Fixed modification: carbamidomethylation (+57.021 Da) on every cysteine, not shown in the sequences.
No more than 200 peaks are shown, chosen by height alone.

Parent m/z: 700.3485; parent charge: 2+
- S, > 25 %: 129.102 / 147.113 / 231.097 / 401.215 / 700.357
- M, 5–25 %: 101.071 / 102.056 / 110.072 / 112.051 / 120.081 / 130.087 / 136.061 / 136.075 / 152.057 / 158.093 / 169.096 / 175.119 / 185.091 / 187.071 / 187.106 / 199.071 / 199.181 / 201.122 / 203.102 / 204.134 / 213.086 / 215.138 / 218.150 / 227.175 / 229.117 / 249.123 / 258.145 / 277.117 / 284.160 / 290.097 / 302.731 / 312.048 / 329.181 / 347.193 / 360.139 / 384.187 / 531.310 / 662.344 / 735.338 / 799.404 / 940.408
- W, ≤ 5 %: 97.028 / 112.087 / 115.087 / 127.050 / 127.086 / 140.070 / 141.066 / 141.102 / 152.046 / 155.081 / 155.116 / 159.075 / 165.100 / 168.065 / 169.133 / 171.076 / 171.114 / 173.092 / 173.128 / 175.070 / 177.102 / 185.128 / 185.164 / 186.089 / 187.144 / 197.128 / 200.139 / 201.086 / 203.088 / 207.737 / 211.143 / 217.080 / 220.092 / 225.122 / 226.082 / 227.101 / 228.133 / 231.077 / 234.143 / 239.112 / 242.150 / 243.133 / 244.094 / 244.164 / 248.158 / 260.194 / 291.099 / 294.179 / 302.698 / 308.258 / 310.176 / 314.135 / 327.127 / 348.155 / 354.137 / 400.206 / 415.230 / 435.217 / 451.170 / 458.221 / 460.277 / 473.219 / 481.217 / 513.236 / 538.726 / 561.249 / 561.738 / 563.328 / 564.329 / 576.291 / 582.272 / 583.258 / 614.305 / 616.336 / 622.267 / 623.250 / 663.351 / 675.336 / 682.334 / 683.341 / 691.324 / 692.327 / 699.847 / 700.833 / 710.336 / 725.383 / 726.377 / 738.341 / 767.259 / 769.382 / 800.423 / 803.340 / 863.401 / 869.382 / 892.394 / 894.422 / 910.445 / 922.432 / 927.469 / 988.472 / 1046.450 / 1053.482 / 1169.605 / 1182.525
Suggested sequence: TEELQHMALEAK (confidence 99%)
Molecular formula: C59H98N16O21S | Theoretical neutral mass: 1398.6813 Da | Explained intensity: 33% | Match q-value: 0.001 | Measured neutral mass: 1398.682 Da
What each peak is: 129.102 [y1-H2O]; 147.113 [y1]; 231.097 [b2]; 218.150 [y2]; 360.139 [b3]; 203.102 [a2]; 110.072 [imm. H]; 130.087 [y1-NH3]; 102.056 [imm. E]; 662.344 [y6]; 799.404 [y7]; 201.122 [y2-NH3]; 101.071 [imm. Q]; 531.310 [y5]; 213.086 [b2-H2O]; 329.181 [y3-H2O]; 347.193 [y3]; 940.408 [b8]; 1053.482 [b9]; 738.341 [b6]; 910.445 [y8-NH3]; 460.277 [y4]; 869.382 [b7]; 473.219 [b4]; 1182.525 [b10]; 200.139 [y2-H2O]; 583.258 [b10-NH3 2+]; 576.291 [y10-H2O 2+]; 663.351 [y6 isotope]; 1169.605 [y10]; 927.469 [y8]; 400.206 [y7 2+]

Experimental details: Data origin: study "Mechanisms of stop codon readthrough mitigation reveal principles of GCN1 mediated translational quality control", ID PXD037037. Organisms in this study: Caenorhabditis elegans and Homo sapiens. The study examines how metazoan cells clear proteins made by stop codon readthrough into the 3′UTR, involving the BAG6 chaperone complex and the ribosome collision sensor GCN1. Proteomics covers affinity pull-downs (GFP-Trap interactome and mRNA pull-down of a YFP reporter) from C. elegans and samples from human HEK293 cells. Peptides were generated by digestion with trypsin. Acquired on Q Exactive HF with HCD.